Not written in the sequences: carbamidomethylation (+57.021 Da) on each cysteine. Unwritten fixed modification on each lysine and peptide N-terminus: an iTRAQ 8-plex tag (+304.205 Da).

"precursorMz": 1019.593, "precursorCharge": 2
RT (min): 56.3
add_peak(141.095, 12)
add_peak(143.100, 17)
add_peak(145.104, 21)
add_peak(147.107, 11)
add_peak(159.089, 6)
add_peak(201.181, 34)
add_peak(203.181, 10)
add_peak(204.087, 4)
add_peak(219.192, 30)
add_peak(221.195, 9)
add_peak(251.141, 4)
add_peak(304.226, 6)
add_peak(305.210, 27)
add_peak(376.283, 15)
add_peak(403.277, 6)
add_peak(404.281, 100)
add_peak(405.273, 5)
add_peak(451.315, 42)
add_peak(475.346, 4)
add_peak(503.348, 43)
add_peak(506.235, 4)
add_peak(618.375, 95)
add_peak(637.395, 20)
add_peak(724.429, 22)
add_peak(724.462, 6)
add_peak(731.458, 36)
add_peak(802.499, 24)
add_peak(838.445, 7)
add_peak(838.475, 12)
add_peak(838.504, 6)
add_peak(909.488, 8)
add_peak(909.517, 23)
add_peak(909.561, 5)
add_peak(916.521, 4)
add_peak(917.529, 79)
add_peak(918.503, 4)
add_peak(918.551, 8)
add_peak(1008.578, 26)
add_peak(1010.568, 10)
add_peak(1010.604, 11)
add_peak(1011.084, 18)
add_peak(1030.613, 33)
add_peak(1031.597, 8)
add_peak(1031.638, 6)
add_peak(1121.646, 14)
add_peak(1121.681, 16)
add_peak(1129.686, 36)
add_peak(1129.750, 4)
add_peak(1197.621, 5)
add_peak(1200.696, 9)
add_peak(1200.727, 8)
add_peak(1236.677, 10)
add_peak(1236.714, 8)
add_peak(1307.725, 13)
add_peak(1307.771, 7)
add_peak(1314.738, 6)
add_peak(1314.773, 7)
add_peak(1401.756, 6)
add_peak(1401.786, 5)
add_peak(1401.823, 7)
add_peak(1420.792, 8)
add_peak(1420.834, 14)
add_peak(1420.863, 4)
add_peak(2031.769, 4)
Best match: VVDLADIVANSWK 0.99
Formula: C79[13C]14H152N22[15N]2O26; Calculated monoisotopic mass: 2037.1720 Da; Share of listed intensity explained: 69%; Bonds covered: 12 of 12; Source protein: Glyceraldehyde-3-phosphate dehydrogenase (F8UX79); Residues: 393-405; Species: Arachis hypogaea; Neutral mass: 2037.171 Da; Residues whose order the peaks leave open: none
Assigned peaks: 451.315 -> y1 | 637.395 -> y2 | 724.429 -> y3 | 838.475 -> y4 | 909.517 -> y5 | 1008.578 -> y6 | 1121.646 -> y7 | 1236.677 -> y8 | 1307.725 -> y9 | 1420.792 -> y10 | 404.281 -> b1 | 503.348 -> b2 | 618.375 -> b3 | 731.458 -> b4 | 802.499 -> b5 | 917.529 -> b6 | 1030.613 -> b7 | 1129.686 -> b8 | 1200.727 -> b9 | 1314.773 -> b10 | 1401.786 -> b11 | 376.283 -> a1 | 475.346 -> a2 | 1010.604 -> parent-18^2 | 1011.084 -> parent-17^2 | 159.089 -> imm W | 305.210 -> intact tag

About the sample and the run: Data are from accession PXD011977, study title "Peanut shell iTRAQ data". organism=Arachis hypogaea. The digest was prepared with trypsin. Mass spectrometer: TripleTOF 5600.